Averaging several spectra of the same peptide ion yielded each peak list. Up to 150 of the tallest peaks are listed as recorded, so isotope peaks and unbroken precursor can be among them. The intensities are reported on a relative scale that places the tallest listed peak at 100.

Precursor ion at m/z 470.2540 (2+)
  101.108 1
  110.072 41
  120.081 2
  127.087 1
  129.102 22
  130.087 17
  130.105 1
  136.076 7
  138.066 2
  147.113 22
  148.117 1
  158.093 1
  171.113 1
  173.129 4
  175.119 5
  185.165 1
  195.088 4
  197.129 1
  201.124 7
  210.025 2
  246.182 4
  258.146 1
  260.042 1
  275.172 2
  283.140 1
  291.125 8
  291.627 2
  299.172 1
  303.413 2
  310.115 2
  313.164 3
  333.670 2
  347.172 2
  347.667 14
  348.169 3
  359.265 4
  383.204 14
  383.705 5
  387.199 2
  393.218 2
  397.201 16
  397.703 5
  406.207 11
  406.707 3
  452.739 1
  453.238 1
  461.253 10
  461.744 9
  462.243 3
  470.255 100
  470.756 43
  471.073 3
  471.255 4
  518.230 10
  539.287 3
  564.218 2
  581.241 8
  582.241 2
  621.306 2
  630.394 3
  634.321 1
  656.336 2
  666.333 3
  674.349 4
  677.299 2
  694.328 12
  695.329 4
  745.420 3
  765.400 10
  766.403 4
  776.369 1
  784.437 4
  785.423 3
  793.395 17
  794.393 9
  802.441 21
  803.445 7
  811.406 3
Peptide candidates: {"HGDRDLVK": "almost certain"}
Mods: none | Calculated mass: 938.4934 Da | Share of listed intensity explained: 80% | Bonds covered: 6 of 7 | Stretches of unproven order: R4-D5
Fragment ions:
y1: 147.11
y2: 246.18
y3: 359.27
y5: 630.39
y6: 745.42
y7: 802.44
b2: 195.09
b3: 310.12
b5: 581.24
b5(2+): 291.13
b6: 694.33
b6(2+): 347.67
b7: 793.40
b7(2+): 397.20
y1-H2O: 129.10
y1-NH3: 130.09
y7-H2O: 784.44
y7-NH3: 785.42
b5-NH3: 564.22
b6-NH3: 677.30
b7-NH3: 776.37
a6: 666.33
a7: 765.40
precursor-H2O(2+): 461.25
precursor-NH3(2+): 461.74
precursor(2+): 470.26
imm(K): 101.11
imm(H): 110.07
y1-H2O 13C: 130.11
y1 13C: 148.12
b5(2+) 13C: 291.63
b6(2+) 13C: 348.17
b7(2+) 13C: 397.70
precursor-NH3(2+) 13C: 462.24
precursor(2+) 13C: 470.76
precursor(2+) 13C2: 471.26
b5 13C: 582.24
b6 13C: 695.33
a7 13C: 766.40
b7 13C: 794.39
y7 13C: 803.45

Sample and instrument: The sample derives from Escherichia coli. Fragmentation: HCD.